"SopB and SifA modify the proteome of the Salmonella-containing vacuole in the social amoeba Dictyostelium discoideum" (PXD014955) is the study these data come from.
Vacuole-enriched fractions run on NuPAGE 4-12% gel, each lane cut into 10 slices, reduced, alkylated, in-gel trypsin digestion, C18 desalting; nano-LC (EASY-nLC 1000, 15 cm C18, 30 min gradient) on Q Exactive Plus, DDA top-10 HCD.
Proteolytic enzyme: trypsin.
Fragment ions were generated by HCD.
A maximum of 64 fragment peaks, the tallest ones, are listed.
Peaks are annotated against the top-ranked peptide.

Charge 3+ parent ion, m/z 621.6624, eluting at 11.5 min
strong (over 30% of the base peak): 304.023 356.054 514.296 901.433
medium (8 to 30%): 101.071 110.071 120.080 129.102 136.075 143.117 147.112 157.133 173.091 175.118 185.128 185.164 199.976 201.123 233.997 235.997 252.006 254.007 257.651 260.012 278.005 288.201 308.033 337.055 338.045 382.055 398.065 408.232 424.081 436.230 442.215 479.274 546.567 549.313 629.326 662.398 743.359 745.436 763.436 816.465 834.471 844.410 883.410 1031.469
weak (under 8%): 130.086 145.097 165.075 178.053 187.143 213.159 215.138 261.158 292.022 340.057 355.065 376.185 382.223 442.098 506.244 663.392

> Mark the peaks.
y1 +R = 175.118, y2 +L = 288.201, y4 +PE = 514.296, y4²⁺ = 257.651, y5 +D = 629.326, y6 +N = 743.359, y7 +T = 844.410, y8 +G = 901.433, b2 +AL = 185.128, b4 +NH = 436.230, b5 +I = 549.313, b6 +L = 662.398, b7 +T = 763.436, b7²⁺ = 382.223, b8 +A = 834.471, y8-H2O²⁺ = 442.215, y9-H2O²⁺ = 506.244, b7-H2O = 745.436, b8-H2O = 816.465, a2 = 157.133, a4 = 408.232, internal TA-CO = 145.097, internal TA = 173.091, internal LT-CO = 187.143, internal LT = 215.138, imm Q = 101.071, imm H = 110.071

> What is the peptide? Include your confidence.
#1 ALNHILTAQGTNDPELR (prob. 0.99)

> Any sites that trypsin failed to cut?
No site was missed.

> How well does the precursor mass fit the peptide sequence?
A theoretical m/z of 621.6622 puts the error at +0.4 ppm.